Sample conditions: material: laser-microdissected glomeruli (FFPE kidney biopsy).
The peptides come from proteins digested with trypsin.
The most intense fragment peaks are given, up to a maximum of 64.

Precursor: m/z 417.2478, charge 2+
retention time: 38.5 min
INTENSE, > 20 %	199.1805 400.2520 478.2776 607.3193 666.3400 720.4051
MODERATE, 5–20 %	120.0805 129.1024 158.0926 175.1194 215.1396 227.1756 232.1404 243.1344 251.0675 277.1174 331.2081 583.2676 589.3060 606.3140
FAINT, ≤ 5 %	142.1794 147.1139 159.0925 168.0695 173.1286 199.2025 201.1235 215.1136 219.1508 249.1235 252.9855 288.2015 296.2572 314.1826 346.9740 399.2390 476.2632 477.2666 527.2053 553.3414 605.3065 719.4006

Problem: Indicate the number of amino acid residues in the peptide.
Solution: A total of 7 residues.

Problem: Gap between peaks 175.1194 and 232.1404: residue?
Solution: A gap of 57.0210 fits glycine (G), residue mass 57.0215.

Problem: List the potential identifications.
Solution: ILEFVGR (confidence 0.99)

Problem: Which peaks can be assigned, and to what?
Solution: 607.3193: y5; 720.4051: y6; 199.1805: a2; 478.2776: y4; 175.1194: y1; 227.1756: b2; 589.3060: y5-H2O; 120.0805: imm. F; 215.1396: internal LE-CO; 277.1174: internal EF; 232.1404: y2; 158.0926: y1-NH3; 243.1344: internal LE; 331.2081: y3; 314.1826: y3-NH3; 215.1136: y2-NH3; 249.1235: internal EF-CO

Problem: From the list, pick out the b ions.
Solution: b2.